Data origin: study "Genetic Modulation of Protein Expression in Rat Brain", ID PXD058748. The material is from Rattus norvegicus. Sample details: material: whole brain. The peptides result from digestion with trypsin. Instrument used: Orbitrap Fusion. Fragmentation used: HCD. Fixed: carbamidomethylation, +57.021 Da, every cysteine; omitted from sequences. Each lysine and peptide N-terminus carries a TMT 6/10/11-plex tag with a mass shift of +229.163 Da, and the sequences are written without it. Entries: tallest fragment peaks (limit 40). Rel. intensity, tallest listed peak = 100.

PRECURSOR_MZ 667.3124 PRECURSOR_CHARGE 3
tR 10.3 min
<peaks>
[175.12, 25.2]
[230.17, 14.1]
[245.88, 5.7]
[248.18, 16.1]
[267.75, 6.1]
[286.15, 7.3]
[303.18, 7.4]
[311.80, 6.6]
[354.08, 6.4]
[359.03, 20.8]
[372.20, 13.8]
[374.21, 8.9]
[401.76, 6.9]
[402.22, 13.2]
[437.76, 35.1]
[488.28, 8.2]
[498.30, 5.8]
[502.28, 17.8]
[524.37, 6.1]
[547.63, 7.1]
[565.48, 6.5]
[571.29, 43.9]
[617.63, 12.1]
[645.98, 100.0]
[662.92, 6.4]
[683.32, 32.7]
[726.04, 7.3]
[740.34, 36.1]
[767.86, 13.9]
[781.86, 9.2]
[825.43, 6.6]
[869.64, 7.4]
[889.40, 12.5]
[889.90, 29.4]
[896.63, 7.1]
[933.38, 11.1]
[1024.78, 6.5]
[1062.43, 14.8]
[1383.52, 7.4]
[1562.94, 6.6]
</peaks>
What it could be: {"GDKDECSDGGM[Oxidation]AQR": "very high, 99%"}
PTMs: oxidation on M11 | Elemental formula: C72[13C]8H132N22[15N]2O31S2 | Matched intensity: 60% | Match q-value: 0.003 | Source protein: Centrosomal protein 170B (Cep170b, D4A1G8) | Position in protein: 612-625 | Neutral mass: 1998.915 Da
Peak labels: y1 175.12 | whole tag 230.17 | y2-NH3 286.15 | y2 303.18 | y3 374.21 | b2 402.22 | b4++ 437.76 | b5++ 502.28 | y6-CH4SO 571.29 | prec-CH4SO+++ 645.98 | b8++ 683.32 | b10++ 740.34 | y9-CH4SO 933.38 | y10-CH4SO 1062.43